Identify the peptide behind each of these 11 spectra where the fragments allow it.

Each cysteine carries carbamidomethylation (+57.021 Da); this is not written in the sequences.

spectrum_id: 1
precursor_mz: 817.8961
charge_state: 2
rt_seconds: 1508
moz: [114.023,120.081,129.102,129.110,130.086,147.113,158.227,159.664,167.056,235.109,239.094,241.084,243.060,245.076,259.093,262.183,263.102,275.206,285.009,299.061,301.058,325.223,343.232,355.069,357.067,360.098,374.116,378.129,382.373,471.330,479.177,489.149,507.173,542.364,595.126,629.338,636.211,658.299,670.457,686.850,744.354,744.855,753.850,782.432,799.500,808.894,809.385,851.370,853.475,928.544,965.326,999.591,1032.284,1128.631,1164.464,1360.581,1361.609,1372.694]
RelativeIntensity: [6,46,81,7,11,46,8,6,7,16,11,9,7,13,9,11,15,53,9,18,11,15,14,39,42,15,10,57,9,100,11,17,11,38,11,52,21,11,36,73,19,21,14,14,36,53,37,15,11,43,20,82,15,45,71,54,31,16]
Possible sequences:
#1 FDDEEAEEKAPVKK | secure, 99%
Species: Homo sapiens
Fragment annotation: 471.330 (y4); 999.591 (y9); 129.102 (y1-H2O); 686.850 (y12²⁺); 1164.464 (b10); 378.129 (b3); 1360.581 (b12); 275.206 (y2); 808.894 (parent-H2O²⁺); 629.338 (y11²⁺); 120.081 (imm. F); 147.113 (y1); 1128.631 (y10); 928.544 (y8); 542.364 (y5); 809.385 (parent-NH3²⁺); 799.500 (y7); 670.457 (y6); 744.855 (b13²⁺); 636.211 (b5); 965.326 (b8); 744.354 (y13²⁺); 235.109 (a2); 1372.694 (y12); 325.223 (PVK internal); 263.102 (b2); 245.076 (DE internal); 479.177 (a4); 507.173 (b4); 130.086 (y1-NH3); 374.116 (DEE internal); 259.093 (EE internal)

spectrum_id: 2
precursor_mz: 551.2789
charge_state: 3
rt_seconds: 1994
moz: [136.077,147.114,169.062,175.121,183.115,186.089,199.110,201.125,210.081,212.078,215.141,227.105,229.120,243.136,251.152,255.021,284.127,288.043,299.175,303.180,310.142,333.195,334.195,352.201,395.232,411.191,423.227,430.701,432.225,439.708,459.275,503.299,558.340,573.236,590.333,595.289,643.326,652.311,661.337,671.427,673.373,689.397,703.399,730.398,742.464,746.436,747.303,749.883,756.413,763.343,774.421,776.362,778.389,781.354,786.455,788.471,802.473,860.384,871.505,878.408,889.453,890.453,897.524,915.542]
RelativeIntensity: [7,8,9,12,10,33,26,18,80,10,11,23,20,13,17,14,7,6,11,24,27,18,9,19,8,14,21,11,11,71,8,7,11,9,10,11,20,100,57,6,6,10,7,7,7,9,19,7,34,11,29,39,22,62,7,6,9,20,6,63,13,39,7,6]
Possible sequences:
#1 LHTPPDLPEGYEQR | secure, 99%
Species: Homo sapiens
Fragment annotation: 652.311 (y5); 439.708 (y7²⁺); 878.408 (y7); 781.354 (y6); 661.337 (b6); 756.413 (b7-H2O); 774.421 (b7); 310.142 (PPD internal); 199.110 (TP internal); 303.180 (y2); 227.105 (PE internal); 423.227 (PPDL internal); 643.326 (b6-H2O); 229.120 (DL internal); 352.201 (b3); 201.125 (DL-CO internal); 251.152 (b2); 411.191 (TPPD internal); 175.121 (y1); 432.225 (y3); 763.343 (y6-H2O); 595.289 (y4); 430.701 (y7-H2O²⁺); 136.077 (imm. Y); 284.127 (PEG internal)

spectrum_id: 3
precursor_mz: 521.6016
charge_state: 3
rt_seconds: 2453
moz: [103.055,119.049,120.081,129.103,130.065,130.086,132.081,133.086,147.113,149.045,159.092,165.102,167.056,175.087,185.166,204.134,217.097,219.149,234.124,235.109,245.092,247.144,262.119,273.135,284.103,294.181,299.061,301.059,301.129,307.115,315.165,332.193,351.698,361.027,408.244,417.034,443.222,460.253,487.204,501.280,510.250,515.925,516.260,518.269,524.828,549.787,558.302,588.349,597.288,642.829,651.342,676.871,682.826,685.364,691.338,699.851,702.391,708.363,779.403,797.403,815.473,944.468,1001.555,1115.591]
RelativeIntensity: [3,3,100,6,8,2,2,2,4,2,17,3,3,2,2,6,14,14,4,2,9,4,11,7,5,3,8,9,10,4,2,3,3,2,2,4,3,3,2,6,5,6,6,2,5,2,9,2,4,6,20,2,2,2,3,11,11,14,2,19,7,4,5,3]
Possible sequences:
#1 FNWNWINKQQGK | secure, 99%
Species: Homo sapiens
Fragment annotation: 120.081 (imm. F); 651.342 (y10²⁺); 159.092 (imm. W); 708.363 (y11²⁺); 702.391 (y6); 262.119 (b2); 301.129 (NW internal); 558.302 (y9²⁺); 245.092 (b2-NH3); 273.135 (NW-CO internal); 815.473 (y7); 516.260 (parent-NH3³⁺+i); 129.103 (y1-H2O); 204.134 (y2); 501.280 (y8²⁺); 642.829 (y10-NH3²⁺); 515.925 (parent-NH3³⁺); 1001.555 (y8); 147.113 (y1); 234.124 (a2); 332.193 (y3); 443.222 (y4-NH3); 460.253 (y4); 1115.591 (y9); 351.698 (y6²⁺); 408.244 (y7²⁺); 588.349 (y5); 315.165 (y3-NH3); 685.364 (y6-NH3); 549.787 (y9-NH3²⁺); 130.086 (y1-NH3)

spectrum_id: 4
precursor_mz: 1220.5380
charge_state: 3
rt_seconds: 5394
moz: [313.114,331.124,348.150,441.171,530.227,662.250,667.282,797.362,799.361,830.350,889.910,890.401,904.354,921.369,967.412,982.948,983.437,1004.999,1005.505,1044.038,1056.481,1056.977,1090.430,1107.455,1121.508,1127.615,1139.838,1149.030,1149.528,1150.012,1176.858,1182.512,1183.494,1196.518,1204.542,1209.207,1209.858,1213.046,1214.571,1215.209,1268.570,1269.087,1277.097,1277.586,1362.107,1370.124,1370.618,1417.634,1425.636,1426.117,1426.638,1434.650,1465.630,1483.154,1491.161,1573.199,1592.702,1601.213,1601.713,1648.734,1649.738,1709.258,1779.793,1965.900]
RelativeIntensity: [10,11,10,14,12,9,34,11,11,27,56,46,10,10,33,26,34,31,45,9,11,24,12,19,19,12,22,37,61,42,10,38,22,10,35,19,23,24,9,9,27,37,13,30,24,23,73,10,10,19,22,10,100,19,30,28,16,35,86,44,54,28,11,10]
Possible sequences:
#1 N[Deamidated]QSQGYNQWQQGQFWGQKPWSQHYHQGYY | uncertain, 45%
#2 NQ[Deamidated]SQGYNQWQQGQFWGQKPWSQHYHQGYY | outside chance, 15%
#3 NQSQGYNQ[Deamidated]WQQGQFWGQKPWSQHYHQGYY | outside chance, 15%
#4 NQSQGYN[Deamidated]QWQQGQFWGQKPWSQHYHQGYY | outside chance, 10%
Species: Homo sapiens
Fragment annotation (top candidate): 1465.630 (y11); 1601.713 (y25²⁺+i); 1370.618 (y21²⁺+i); 1149.528 (y18²⁺+i); 889.910 (y14²⁺); 1649.738 (b27-NH3²⁺); 1182.512 (y9); 1149.030 (y18²⁺); 1204.542 (y19-NH3²⁺); 1601.213 (y25²⁺); 667.282 (y5); 967.412 (y7); 1491.161 (y23²⁺); 1268.570 (y20-NH3²⁺); 830.350 (y6); 982.948 (y15²⁺); 1213.046 (y19²⁺); 1056.977 (y16²⁺+i); 1370.124 (y21²⁺); 1107.455 (b9); 1592.702 (y25-NH3²⁺); 441.171 (b4-H2O); 1277.097 (y20²⁺); 530.227 (y4); 1090.430 (b9-NH3); 331.124 (b3); 1056.481 (y16²⁺); 797.362 (y12²⁺); 1425.636 (y22-NH3²⁺); 904.354 (b8-NH3); 921.369 (b8); 313.114 (b3-H2O); 662.250 (b6-NH3)

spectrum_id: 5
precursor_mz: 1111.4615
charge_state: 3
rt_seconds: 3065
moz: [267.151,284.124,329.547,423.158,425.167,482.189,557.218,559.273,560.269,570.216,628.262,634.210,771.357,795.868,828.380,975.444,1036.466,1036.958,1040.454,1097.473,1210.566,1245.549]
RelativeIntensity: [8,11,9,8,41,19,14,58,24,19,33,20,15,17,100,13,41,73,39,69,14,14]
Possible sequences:
#1 GGGDM[Oxidation]AEPSEAGDAPPDDGPPGELGPDGPDGPEEK | probable, 90%
Species: Homo sapiens
Fragment annotation: 828.380 (y8); 1036.958 (y21²⁺+i); 1097.473 (y11); 559.273 (y5); 425.167 (PPDD internal); 1036.466 (y21²⁺); 1040.454 (y10); 634.210 (b7); 482.189 (PPDDG internal); 570.216 (b7-CH4SO); 795.868 (y16²⁺); 771.357 (y7); 557.218 (PSEAGD internal); 1210.566 (y12); 284.124 (DAP internal)

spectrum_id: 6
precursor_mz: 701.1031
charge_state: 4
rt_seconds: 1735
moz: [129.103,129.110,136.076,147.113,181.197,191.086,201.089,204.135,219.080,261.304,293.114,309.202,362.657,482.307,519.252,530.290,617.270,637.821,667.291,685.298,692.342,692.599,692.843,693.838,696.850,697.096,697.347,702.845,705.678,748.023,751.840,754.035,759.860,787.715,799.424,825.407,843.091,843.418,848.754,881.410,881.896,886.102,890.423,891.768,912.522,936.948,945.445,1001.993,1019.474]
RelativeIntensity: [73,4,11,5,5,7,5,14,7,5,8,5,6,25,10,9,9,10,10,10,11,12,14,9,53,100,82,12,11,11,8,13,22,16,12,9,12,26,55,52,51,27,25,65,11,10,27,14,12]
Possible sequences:
#1 KEALTQQLKNEDETDRPSLESANGK | probable, 90%
Species: Homo sapiens
Fragment annotation: 697.096 (parent-NH3⁴⁺+i); 697.347 (parent-NH3⁴⁺+2i); 129.103 (y1-H2O); 891.768 (y24³⁺); 848.754 (y23³⁺); 696.850 (parent-NH3⁴⁺); 881.410 (y16²⁺); 945.445 (y17²⁺); 759.860 (y14²⁺); 204.135 (y2); 1001.993 (y18²⁺); 799.424 (b7); 912.522 (b8); 637.821 (y12²⁺); 936.948 (y17-NH3²⁺); 693.838 (y13-NH3²⁺); 147.113 (y1)

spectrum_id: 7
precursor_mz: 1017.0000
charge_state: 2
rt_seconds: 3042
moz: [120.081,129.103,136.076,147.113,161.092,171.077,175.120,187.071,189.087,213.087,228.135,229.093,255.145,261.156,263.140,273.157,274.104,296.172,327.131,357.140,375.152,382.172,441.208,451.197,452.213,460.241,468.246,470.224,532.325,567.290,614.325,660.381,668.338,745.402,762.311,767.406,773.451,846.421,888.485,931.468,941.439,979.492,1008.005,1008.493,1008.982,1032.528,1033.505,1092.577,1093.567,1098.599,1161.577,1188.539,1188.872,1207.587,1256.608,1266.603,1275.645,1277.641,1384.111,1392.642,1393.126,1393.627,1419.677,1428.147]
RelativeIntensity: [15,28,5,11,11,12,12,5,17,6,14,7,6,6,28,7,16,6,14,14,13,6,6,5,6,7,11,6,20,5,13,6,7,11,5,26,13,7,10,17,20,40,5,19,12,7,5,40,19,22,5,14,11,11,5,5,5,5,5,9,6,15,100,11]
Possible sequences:
#1 GNGIGSKPDDLPDVTTQYR | secure, 99%
Species: Homo sapiens
Fragment annotation: 1419.677 (y12); 1092.577 (y9); 979.492 (y8); 767.406 (y6); 941.439 (b10); 1008.493 (parent-NH3²⁺); 931.468 (y17²⁺); 228.135 (GIG internal); 614.325 (b7); 175.120 (y1); 1207.587 (y10); 846.421 (y15²⁺); 273.157 (GSK internal); 229.093 (b3); 668.338 (y5); 255.145 (GSK-H2O internal); 382.172 (b5-NH3); 213.087 (PD internal); 136.076 (imm. Y); 1008.005 (parent-H2O²⁺); 567.290 (y4); 1266.603 (b13)

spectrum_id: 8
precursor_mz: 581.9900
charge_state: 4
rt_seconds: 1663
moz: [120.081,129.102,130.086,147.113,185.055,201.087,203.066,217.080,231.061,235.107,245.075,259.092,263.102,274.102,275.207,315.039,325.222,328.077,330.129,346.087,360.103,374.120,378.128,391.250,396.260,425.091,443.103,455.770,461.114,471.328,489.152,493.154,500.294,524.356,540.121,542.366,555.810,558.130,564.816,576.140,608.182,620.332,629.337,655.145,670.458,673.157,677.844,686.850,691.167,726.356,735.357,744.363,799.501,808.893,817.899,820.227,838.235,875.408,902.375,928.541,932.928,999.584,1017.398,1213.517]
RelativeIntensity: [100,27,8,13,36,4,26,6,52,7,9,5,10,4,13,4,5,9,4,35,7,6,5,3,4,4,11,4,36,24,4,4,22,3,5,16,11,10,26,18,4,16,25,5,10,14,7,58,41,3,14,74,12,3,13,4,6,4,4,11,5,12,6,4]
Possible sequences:
#1 DDDDDDFDDEEAEEKAPVKK | probable, 90%
Species: Homo sapiens
Fragment annotation: 120.081 (imm. F); 744.363 (y13²⁺); 686.850 (y12²⁺); 231.061 (b2); 691.167 (b6); 461.114 (b4); 346.087 (b3); 129.102 (y1-H2O); 564.816 (y10²⁺); 203.066 (a2); 629.337 (y11²⁺); 471.328 (y4); 500.294 (y9²⁺); 576.140 (b5); 620.332 (y11-H2O²⁺); 542.366 (y5); 673.157 (b6-H2O); 735.357 (y13-H2O²⁺); 147.113 (y1); 817.899 (y14²⁺); 275.207 (y2); 799.501 (y7); 999.584 (y9); 555.810 (y10-H2O²⁺); 443.103 (b4-H2O); 928.541 (y8); 263.102 (DF internal); 670.458 (y6); 558.130 (b5-H2O); 245.075 (DE internal); 328.077 (b3-H2O); 130.086 (y1-NH3); 360.103 (DDE internal); 235.107 (DF-CO internal); 677.844 (y12-H2O²⁺); 217.080 (DE-CO internal); 838.235 (b7); 374.120 (DEE internal); 932.928 (y16²⁺); 259.092 (EE internal); 378.128 (DDF internal); 325.222 (PVK internal); 875.408 (y15²⁺); 820.227 (b7-H2O); 493.154 (DDDF internal); 330.129 (EEA internal); 396.260 (KAPV internal); 455.770 (y8-H2O²⁺); 201.087 (EA internal); 808.893 (y14-H2O²⁺); 391.250 (y7-H2O²⁺)

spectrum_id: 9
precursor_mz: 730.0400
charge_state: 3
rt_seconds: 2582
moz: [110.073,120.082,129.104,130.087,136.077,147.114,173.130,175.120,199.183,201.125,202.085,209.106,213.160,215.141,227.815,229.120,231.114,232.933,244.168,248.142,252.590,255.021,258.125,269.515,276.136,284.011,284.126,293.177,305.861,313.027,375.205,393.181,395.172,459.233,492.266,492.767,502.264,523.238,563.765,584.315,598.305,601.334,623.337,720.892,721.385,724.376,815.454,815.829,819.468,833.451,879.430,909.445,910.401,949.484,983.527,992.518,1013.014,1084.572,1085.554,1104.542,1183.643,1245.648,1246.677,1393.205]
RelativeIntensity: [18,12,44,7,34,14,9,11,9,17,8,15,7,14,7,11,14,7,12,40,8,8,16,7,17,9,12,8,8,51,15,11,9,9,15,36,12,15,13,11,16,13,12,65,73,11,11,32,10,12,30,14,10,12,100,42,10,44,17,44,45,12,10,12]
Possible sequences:
#1 DKLGCRQFVTPADVVSGNPK | probable, 90%
Species: Homo sapiens
Fragment annotation: 983.527 (y10); 721.385 (y14-NH3²⁺); 720.892 (y14-H2O²⁺); 1183.643 (y12); 1084.572 (y11); 129.104 (y1-H2O); 375.205 (QFV internal); 492.266 (y10²⁺); 147.114 (y1); 601.334 (y6); 502.264 (y5); 120.082 (imm. F); 244.168 (y2); 284.126 (PAD internal); 724.376 (parent-NH3³⁺); 584.315 (y6-NH3); 1013.014 (b19-NH3²⁺); 130.087 (y1-NH3)

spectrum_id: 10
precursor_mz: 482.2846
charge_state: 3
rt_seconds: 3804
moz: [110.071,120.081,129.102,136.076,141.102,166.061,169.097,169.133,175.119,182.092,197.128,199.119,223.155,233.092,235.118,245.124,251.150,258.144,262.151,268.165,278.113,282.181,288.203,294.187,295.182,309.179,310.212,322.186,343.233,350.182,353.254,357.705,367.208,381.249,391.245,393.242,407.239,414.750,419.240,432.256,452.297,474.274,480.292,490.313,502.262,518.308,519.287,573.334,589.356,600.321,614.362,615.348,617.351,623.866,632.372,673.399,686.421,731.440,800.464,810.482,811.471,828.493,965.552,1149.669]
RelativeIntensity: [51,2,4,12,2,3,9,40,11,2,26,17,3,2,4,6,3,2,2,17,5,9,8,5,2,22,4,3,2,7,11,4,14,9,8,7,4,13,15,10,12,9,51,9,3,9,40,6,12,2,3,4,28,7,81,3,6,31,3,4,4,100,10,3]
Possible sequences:
#1 [Acetyl]-GVPAIHPVLSGLSR | probable, 90%
Fragment annotation: 828.493 (y8); 632.372 (y6); 110.071 (imm. H); 169.133 (VP-CO internal); 519.287 (y5); 731.440 (y7); 197.128 (VP internal); 268.165 (a3); 419.240 (PAIH internal); 414.750 (y8²⁺); 175.119 (y1); 432.256 (y4); 965.552 (y9); 169.097 (PA internal); 381.249 (VPAI internal); 474.274 (y9-H2O²⁺); 282.181 (PAI internal); 623.866 (y12²⁺); 245.124 (y2-NH3); 811.471 (y8-NH3); 235.118 (HP internal); 310.212 (PVL internal); 810.482 (y8-H2O); 615.348 (y6-NH3); 614.362 (y6-H2O); 251.150 (IH internal); 673.399 (y13²⁺); 502.262 (y5-NH3); 223.155 (IH-CO internal); 322.186 (AIH internal); 1149.669 (y11); 141.102 (PA-CO internal); 258.144 (LSG internal); 262.151 (y2)

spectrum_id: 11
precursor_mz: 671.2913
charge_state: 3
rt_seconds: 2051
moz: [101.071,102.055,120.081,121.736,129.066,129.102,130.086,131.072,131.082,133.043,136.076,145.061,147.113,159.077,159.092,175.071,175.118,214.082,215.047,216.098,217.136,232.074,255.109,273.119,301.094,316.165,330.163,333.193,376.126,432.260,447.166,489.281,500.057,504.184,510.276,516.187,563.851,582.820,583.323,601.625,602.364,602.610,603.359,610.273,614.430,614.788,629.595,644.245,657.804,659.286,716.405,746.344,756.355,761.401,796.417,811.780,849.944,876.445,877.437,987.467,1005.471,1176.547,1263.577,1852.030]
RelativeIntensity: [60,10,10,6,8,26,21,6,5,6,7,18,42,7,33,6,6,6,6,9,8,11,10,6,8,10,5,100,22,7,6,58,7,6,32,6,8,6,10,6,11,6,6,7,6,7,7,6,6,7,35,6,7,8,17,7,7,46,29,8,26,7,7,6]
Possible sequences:
#1 SQCQSASSGNECNLGVWK | secure, 99%
Species: Homo sapiens
Fragment annotation: 333.193 (y2); 101.071 (imm. Q); 489.281 (y4); 876.445 (y7); 147.113 (y1); 716.405 (y6); 159.092 (imm. W); 1005.471 (y8); 129.102 (y1-H2O); 376.126 (b3); 130.086 (y1-NH3); 145.061 (SG internal); 602.364 (y5); 316.165 (y2-NH3); 102.055 (imm. E); 216.098 (b2); 987.467 (y8-H2O); 1176.547 (y10); 432.260 (y3); 159.077 (SA internal); 1263.577 (y11); 644.245 (b6-H2O); 133.043 (imm. C(cam)); 504.184 (b4); 447.166 (CQSA internal); 175.071 (SS internal); 131.082 (SA-CO internal)

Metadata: The sample analysed here came from Homo sapiens. Fragmented by HCD.